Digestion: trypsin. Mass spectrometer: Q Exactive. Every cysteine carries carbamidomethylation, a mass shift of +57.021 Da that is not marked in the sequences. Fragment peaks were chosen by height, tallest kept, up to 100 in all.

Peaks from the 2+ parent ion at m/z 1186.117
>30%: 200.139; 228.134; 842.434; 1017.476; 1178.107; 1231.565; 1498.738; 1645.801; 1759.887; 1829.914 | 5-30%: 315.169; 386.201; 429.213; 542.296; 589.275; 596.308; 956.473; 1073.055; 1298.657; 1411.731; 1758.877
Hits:
1) NINSLALFSNIEVNPRPDETK, confident, 99%
PTMs: none | Molecular formula: C103H167N29O35 | Share of listed intensity explained: 68% | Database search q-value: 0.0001 | Neutral mass: 2370.219 Da
Peak annotations: 589.275 y5+, 842.434 y7+, 956.473 y8+, 1411.731 y12+, 1498.738 y13+, 1645.801 y14+, 1758.877 y15+, 1829.914 y16+, 228.134 b2+, 429.213 b4+, 542.296 b5+, 596.308 b6-NH3+, 1298.657 b12-H2O+, 200.139 a2+, 386.201 int(NSLA)